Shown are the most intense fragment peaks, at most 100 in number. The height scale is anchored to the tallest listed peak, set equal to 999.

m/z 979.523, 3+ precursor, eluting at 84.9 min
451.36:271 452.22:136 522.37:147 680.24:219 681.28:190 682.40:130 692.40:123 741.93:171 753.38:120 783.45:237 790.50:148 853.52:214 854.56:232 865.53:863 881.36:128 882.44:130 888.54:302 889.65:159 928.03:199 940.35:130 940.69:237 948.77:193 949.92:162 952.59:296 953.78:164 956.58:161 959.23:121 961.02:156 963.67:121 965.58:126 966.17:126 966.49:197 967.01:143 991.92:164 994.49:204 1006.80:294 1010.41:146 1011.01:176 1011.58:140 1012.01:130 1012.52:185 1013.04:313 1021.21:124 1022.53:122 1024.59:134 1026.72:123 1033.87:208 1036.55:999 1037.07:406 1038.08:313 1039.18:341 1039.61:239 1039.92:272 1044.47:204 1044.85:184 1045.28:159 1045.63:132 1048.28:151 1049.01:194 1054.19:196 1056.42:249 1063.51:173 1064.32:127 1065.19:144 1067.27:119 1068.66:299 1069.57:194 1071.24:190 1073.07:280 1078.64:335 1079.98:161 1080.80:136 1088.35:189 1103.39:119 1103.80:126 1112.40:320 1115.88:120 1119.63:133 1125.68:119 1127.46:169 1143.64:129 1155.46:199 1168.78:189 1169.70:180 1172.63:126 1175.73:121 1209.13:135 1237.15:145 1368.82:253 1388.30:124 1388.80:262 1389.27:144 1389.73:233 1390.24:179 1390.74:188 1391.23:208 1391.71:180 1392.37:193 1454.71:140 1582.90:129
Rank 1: [TMTpro]-TDC[Carbamidomethyl]LSLPSFENAK[TMTpro]PMGEK[TMTpro]
Confidence: 90%
Close rivals: none
Formula: C110[13C]21H213N25[15N]6O39S2; Explained intensity: 14%; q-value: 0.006; Observed mass: 2935.547 Da; Order not shown by the fragments: T1-S5, P7-E10, A12-K13, P14-E17
Interpreted peaks: 1036.55 [b(13) 2+] | 865.53 [y(5)] | 451.36 [y(1)] | 1368.82 [y(7)] | 994.49 [b(6)] | 1454.71 [b(10)] | 881.36 [b(5)]

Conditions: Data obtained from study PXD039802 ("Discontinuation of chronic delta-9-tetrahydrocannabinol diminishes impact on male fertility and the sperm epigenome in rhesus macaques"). Sampled organism(s): Macaca mulatta. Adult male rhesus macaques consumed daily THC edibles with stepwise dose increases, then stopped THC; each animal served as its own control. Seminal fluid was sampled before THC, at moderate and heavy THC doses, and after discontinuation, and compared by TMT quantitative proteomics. Experimental condition: run type: fraction series; material: seminal fluid; mixed conditions: pre-THC, moderate THC, heavy THC and post-discontinuation samples plus pooled reference. The proteins underwent trypsin digestion. The instrument used was Orbitrap Fusion. Fragment m/z values are accurate only to about 0.5.